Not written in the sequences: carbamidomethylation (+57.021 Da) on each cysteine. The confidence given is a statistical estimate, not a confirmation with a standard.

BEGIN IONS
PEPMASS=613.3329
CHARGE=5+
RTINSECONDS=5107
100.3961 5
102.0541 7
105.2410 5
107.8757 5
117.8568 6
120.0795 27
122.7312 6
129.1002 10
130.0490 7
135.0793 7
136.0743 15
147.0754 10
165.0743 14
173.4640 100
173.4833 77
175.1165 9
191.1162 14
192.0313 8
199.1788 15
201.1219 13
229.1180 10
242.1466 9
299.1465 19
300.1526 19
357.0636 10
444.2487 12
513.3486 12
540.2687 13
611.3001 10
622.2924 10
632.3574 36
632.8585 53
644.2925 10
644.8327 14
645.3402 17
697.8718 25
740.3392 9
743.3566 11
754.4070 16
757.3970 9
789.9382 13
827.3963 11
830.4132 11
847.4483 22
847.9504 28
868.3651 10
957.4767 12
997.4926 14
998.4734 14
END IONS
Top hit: KEGNASGVTLLDALDAIMPPSRPTDKPLR
Est. probability: 0.90
Modifications: none
Theoretical neutral mass: 3061.6230 Da
Precursor mass error: +1.7 ppm
Explained intensity: 34%
Protein match: Elongation factor 1-alpha (ROHU_020751, A0A498N372)
Location: 219-247
Observed mass: 3061.628 Da
Residues whose order the peaks leave open: K1-G7, T9-L10, L11-L14, S21-D25, K26-L28
Fragment annotation: 102.05 is Imm-E; 175.12 is y1; 513.35 is y4; 632.36 is y11++; 632.86 is y11++ isotope; 644.29 is b7; 697.87 is y12++; 743.36 is b8; 754.41 is y13++; 789.94 is y14++; 827.40 is b9-NH3; 847.45 is y15++; 847.95 is y15++ isotope; 957.48 is b10; 997.49 is b20++

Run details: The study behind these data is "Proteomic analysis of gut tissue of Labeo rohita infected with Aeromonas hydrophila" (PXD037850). Taxon: Labeo rohita. Sample conditions: material: intestine tissue; treatment: vehicle (PBS injection); time: 48 hours post infection. The proteins were cleaved with trypsin. The instrument in this experiment was Orbitrap Fusion; ions were fragmented by HCD.